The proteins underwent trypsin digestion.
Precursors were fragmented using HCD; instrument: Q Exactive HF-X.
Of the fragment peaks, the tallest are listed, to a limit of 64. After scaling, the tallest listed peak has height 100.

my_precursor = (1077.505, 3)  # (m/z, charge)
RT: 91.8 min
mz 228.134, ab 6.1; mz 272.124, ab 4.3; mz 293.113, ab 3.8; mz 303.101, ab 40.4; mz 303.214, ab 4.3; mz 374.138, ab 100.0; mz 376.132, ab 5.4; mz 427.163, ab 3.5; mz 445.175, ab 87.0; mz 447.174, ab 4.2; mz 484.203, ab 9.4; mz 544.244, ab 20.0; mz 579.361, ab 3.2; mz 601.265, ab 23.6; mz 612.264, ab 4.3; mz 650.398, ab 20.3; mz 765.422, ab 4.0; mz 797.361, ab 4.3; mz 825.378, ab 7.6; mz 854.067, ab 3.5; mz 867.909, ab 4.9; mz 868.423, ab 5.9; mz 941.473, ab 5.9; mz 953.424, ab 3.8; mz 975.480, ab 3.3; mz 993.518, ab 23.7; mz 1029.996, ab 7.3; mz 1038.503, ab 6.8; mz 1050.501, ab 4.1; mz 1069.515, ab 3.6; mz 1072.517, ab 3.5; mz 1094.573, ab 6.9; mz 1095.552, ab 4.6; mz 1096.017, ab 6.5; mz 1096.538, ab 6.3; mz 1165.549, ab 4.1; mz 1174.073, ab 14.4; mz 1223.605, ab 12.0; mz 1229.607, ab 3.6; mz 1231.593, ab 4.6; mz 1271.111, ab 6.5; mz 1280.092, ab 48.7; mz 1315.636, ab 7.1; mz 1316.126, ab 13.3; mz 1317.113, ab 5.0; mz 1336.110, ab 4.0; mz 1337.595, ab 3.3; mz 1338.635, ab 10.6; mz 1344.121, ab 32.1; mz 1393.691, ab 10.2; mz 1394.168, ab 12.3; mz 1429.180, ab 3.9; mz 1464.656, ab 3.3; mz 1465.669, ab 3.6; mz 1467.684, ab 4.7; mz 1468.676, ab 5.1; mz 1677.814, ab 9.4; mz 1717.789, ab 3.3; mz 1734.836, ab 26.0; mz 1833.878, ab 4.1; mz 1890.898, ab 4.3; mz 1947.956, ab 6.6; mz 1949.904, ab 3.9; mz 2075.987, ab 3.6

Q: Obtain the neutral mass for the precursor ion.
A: (m/z − 1.00728) × 3 = 3229.493 Da.

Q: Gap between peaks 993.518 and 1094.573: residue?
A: They sit 101.055 apart, and that matches threonine (T) (residue mass 101.048).

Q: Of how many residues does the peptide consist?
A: 31 residues.

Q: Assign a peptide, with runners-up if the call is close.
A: (+42.01)-MEAAVGAPDGVDQGGVGPLEDETPMDAYLRK (confidence 0.99)

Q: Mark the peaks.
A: 303.214 y2, 579.361 y4, 650.398 y5, 765.422 y6, 993.518 y8, 1094.573 y9, 1223.605 y10, 1338.635 y11, 1467.684 y12, 1677.814 y14, 1734.836 y15, 867.909 y15(2+), 1833.878 y16, 1890.898 y17, 1947.956 y18, 2075.987 y19, 1038.503 y19(2+), 1096.017 y20(2+), 1174.073 y22(2+), 1231.593 y23(2+), 1280.092 y24(2+), 1315.636 y25(2+), 1344.121 y26(2+), 1393.691 y27(2+), 1429.180 y28(2+), 303.101 b2, 374.138 b3, 445.175 b4, 544.244 b5, 601.265 b6, 1717.789 y15-NH3, 1029.996 y19-NH3(2+), 1165.549 y22-NH3(2+), 1271.111 y24-H2O(2+), 427.163 b4-H2O, 228.134 int(AVG), 272.124 int(EAA), 484.203 int(PDGVD), 612.264 int(PDGVDQ), 1468.676 y12 13C

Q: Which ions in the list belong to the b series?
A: b2, b3, b4, b5 and b6.

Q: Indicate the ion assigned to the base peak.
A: The ion observed at m/z 374.138 is b3. It represents the first 3 residues (MEA), charge 1+.

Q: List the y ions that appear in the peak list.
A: y2, y4, y5, y6, y8, y9, y10, y11, y12, y14, y15, y16, y17, y18, y19, y20, y22, y23, y24, y25, y26, y27 and y28.